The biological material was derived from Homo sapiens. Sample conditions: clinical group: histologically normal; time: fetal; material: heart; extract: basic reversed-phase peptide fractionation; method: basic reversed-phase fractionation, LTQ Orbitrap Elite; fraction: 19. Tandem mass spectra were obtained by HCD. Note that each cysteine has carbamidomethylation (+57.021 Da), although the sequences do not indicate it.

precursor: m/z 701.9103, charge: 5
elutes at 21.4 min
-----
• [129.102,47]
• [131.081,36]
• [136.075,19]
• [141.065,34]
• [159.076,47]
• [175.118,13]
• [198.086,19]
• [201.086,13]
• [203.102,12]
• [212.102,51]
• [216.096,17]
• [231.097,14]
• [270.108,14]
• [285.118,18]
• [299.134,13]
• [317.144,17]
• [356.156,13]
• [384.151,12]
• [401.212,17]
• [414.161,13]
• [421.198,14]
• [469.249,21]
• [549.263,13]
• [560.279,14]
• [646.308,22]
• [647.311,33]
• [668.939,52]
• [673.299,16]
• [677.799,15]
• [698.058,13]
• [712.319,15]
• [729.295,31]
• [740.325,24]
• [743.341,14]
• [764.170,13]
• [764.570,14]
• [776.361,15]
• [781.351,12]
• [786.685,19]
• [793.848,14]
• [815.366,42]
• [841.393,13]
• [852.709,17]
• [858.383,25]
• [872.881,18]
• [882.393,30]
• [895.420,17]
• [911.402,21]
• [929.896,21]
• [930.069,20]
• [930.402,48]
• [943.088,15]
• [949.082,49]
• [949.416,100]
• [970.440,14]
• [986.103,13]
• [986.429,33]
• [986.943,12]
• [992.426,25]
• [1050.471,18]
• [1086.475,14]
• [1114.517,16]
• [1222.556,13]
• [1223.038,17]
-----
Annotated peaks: y1 175.118 | y5 560.279 | y6 647.311 | y8 841.393 | y8(2+) 421.198 | y9 970.440 | y13(2+) 729.295 | y17(2+) 929.896 | y18(2+) 986.429 | y19(2+) 1050.471 | y21(2+) 1114.517 | y21(3+) 743.341 | y23(2+) 1222.556 | y23(3+) 815.366 | y24(3+) 858.383 | y27(3+) 930.069 | y28(3+) 949.082 | b2 159.076 | b4 317.144 | b2-H2O 141.065 | b3-H2O 212.102 | b4-H2O 299.134 | b5-H2O 356.156 | b20-H2O(2+) 872.881 | a2 131.081 | int ASG-H2O 198.086 | int AE 201.086 | int TE-CO 203.102 | int ASG 216.096 | int TE 231.097 | int ASKN 401.212 | y27(3+) M+1 930.402 | y28(3+) M+1 949.416
Proposed sequence: GTASGGTEGGSAESEGAKIDASKNEEDEGHSNSSPR
Match probability: 90%
PTMs: none; Molecular formula: C136H217N45O64; Calculated mass: 3504.5109 Da; Mass error: +1.2 ppm; Measured neutral mass: 3504.515 Da; Stretches of unproven order: G1-T2, A3-S4, G5-E8, G10-A12, S14-E15, G16-A17, D20-K23, N24-D27, G29-H30, N32-P35